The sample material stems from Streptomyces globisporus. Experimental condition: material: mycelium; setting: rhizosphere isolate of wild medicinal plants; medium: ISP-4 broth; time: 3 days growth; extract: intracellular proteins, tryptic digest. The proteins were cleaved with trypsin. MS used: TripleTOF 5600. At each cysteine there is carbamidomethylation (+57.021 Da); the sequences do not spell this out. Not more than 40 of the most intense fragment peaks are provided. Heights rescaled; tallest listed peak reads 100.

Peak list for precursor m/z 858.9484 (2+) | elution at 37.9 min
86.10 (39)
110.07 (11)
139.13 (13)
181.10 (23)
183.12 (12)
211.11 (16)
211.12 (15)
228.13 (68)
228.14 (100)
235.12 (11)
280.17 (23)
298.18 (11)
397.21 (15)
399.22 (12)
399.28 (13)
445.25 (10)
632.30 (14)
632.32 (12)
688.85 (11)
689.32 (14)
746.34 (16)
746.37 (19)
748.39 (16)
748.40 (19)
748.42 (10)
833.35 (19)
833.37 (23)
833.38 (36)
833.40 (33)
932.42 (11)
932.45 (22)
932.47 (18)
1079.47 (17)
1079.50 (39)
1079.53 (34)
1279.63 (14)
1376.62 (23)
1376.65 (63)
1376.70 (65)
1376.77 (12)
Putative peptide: LNIPTVFVSGGPMEAGK
ID confidence: very high, 99%
PTMs: none
Precursor mass error: -5.5 ppm
Backbone bonds with an ion: 9 of 16
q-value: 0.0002
Source protein: Dihydroxy-acid dehydratase (ilvD, A0ABM9H8R1)
Protein positions: 136-152
Organism: Streptomyces globisporus
Order not fixed by the main ion series: L1-N2, T5-V6, P12-K17
Peak identities: 86.10 [immonium L/I] | 211.11 [b2-NH3+] | 228.13 [b2+] | 280.17 [int. PTV-H2O] | 298.18 [int. PTV] | 445.25 [int. PTVF] | 632.30 [y6+] | 688.85 [y14++] | 689.32 [y7+] | 746.34 [y8+] | 833.38 [y9+] | 932.45 [y10+] | 1079.53 [y11+] | 1279.63 [y13+] | 1376.70 [y14+]